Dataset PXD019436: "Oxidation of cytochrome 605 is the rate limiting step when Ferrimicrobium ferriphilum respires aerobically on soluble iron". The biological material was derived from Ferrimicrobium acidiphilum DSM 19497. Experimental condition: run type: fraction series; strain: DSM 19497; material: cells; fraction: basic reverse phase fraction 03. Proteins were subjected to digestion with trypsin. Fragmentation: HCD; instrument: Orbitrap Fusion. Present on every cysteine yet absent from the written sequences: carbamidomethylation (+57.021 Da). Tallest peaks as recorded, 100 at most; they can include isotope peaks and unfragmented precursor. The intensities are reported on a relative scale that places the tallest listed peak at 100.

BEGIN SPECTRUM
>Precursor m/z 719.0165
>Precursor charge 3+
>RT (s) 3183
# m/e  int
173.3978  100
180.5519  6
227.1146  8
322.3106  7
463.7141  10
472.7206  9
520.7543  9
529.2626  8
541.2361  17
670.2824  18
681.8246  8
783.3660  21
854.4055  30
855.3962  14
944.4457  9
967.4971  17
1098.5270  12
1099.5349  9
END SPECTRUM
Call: CATLPWNTLMIALEDAQAH
ID confidence: very likely
Lower-ranked matches: n/a
PTMs: only the fixed ones; Elemental formula: C94H147N25O29S2; Intensity explained: 45%; Backbone bonds with an ion: 8 of 18; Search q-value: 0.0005; Order taken from the database: C1-T8, D15-Q17, A18-H19
Peak annotations:
854.41  y8
783.37  y7
670.28  y6
967.50  y9
541.24  y5
1098.53  y10
1099.53  y10+i
944.45  b8
227.11  y2